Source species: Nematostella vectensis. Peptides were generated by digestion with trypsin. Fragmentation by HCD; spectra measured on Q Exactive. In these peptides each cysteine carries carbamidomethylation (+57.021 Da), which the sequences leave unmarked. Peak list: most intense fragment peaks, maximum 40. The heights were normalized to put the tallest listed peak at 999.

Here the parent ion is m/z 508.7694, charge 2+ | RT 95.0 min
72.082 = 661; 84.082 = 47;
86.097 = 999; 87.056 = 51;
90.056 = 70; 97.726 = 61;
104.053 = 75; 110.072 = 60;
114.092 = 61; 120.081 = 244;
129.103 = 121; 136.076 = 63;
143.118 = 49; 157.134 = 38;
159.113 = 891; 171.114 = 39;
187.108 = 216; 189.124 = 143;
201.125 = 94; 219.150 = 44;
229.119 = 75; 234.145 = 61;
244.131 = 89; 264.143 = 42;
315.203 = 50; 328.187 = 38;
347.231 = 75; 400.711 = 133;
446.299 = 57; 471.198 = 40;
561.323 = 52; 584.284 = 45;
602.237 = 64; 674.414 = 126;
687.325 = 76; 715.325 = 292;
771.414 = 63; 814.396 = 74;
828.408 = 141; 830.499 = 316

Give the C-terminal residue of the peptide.
That is alanine (A).

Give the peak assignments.
90.056 [y1 +A], 189.124 [y2 +V], 171.114 [b2 +IG], 584.284 [b5 +FEH], 715.325 [b6 +M], 828.408 [b7 +I], 143.118 [a2], 687.325 [a6], 471.198 [internal GFEH], 72.082 [imm V], 86.097 [imm L/I], 104.053 [imm M], 110.072 [imm H], 120.081 [imm F]

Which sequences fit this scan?
IGFEHMIVA
Probability: 0.98

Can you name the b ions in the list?
b2, b5, b6 and b7.

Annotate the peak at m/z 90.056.
The peak at m/z 90.056 is assigned to y1, which represents the last residue (A), charge 1+.

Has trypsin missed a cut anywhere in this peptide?
Count: 0.